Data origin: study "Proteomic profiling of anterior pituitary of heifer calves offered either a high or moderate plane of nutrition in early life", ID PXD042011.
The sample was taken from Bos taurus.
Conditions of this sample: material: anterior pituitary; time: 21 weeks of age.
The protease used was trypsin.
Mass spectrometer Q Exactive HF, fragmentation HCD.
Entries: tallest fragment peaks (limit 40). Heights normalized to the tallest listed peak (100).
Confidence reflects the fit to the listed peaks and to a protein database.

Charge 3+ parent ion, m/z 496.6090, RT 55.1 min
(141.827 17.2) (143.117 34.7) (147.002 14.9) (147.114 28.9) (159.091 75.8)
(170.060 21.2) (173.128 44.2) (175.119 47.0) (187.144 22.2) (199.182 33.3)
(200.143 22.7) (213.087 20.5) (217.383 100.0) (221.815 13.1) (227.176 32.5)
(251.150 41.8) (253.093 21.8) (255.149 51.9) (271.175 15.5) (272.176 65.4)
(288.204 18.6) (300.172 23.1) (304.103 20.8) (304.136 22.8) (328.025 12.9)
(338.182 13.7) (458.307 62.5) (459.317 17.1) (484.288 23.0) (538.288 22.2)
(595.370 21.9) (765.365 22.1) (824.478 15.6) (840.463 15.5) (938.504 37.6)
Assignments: 159.091 is imm. W | 272.176 is a2+ | 458.307 is y4+ | 175.119 is y1+ | 938.504 is y8+ | 300.172 is b2+ | 538.288 is y9++ | 595.370 is y5+ | 288.204 is y2+ | 271.175 is y2-NH3+
Proposed peptide: WLLHDEVHAVLR
Probability: 99%
Chemical formula: C69H106N20O17
Theoretical neutral mass: 1486.8045 Da
Share of listed intensity explained: 36%
Observed mass: 1486.805 Da
Order not fixed by the main ion series: W1-L2, D5-V7, A9-V10